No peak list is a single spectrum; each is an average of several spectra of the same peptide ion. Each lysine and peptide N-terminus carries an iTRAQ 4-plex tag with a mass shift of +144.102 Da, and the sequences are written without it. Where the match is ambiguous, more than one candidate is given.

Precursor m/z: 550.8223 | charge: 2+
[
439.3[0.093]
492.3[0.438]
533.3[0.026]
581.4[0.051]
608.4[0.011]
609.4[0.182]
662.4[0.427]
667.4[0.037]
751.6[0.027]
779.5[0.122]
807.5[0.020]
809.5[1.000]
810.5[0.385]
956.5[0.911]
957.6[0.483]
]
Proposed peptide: FFAVGLFR (prob. 0.99)
From protein: Protein THYLAKOID FORMATION 1, chloroplastic (THF1, Q9SKT0)
Location: 202-209
Assigned peaks: 439.3 (b(2)), 492.3 (y(4)), 581.4 (a(4)), 609.4 (b(4)), 662.4 (y(6)), 751.6 (a(6)), 779.5 (b(6)), 809.5 (y(7)), 810.5 (y(7)+i)

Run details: Taxon: Arabidopsis thaliana. How were the ions fragmented? By CID. Low-resolution MS/MS; allow 0.5 m/z on fragment masses.